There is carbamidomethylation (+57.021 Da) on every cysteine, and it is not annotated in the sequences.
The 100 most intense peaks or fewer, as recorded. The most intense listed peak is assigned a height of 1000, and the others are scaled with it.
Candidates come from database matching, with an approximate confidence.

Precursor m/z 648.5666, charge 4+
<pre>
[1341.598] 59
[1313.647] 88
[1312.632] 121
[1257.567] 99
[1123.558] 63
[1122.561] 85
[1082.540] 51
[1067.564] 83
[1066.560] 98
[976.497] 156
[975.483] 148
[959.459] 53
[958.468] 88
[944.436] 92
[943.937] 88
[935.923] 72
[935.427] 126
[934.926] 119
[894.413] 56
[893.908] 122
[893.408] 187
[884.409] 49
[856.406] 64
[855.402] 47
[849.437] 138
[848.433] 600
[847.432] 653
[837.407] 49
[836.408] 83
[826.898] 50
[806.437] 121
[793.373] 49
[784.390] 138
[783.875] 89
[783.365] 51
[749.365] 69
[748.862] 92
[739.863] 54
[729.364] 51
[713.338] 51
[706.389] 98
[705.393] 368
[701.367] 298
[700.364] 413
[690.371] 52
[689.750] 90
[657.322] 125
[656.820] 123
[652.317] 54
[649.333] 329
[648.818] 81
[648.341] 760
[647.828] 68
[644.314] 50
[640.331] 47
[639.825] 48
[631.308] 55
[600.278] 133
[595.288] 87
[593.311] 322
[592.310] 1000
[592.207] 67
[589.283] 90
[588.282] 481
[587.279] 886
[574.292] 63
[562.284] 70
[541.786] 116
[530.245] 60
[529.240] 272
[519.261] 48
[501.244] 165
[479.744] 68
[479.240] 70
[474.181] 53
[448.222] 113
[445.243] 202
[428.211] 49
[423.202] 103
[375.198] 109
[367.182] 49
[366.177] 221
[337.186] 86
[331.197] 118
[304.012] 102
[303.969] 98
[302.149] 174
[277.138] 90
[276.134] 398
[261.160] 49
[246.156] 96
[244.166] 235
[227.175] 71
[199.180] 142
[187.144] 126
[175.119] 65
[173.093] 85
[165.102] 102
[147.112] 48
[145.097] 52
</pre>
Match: LDHYPSVSYHLPSSSDTLFNSPK, 99%
Formula: C117H171N29O38 | Precursor error: +1.3 ppm | Share of listed intensity explained: 35% | Cleavages seen: 12 of 22 | Species: Bos taurus | Order not shown by the fragments: L1-H3, P5-H10, P12-S13, S14-D16
Identified fragments:
147.112 y1 +K
244.166 y2 +P
331.197 y3 +S
445.243 y4 +N
592.310 y5 +F
705.393 y6 +L
806.437 y7 +T
366.177 b3 +LDH
529.240 b4 +Y
600.278 b10 2+
1312.632 b11 +L
656.820 b11 2+
748.862 b13 2+ +PS
893.408 b16 2+ +SSD
943.937 b17 2+ +T
783.365 b21 3+
428.211 y4-NH3
574.292 y5-H2O
631.308 y12-H2O 2+
739.863 b13-H2O 2+
826.898 b15-H2O 2+
884.409 b16-H2O 2+
934.926 b17-H2O 2+
501.244 a4
644.314 parent-NH3 4+
474.181 internal PSSSD
367.182 b3 isotope
530.245 b4 isotope
593.311 y5 isotope
657.322 b11 2+ isotope
749.365 b13 2+ isotope
893.908 b16 2+ isotope
894.413 b16 2+ 2nd isotope
935.427 b17-H2O 2+ isotope
935.923 b17-H2O 2+ 2nd isotope
944.436 b17 2+ isotope
Looks chimeric with: ATFQFLPDEAR (2+, m/z 647.83): b2 173.093, y1 175.119, y2 246.156, y3 375.198, b4 448.222, y5 587.279, b5 595.288, y6 700.364, y7 847.432, y8 975.483, y9 1122.561

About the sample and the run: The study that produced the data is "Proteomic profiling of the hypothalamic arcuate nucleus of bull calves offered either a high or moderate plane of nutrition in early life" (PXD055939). The sample was prepared from Bos taurus. Recorded for this sample: material: hypothalamic arcuate nucleus. Peptides were produced with trypsin as the protease. Fragmentation was carried out by HCD, with Q Exactive HF as the instrument.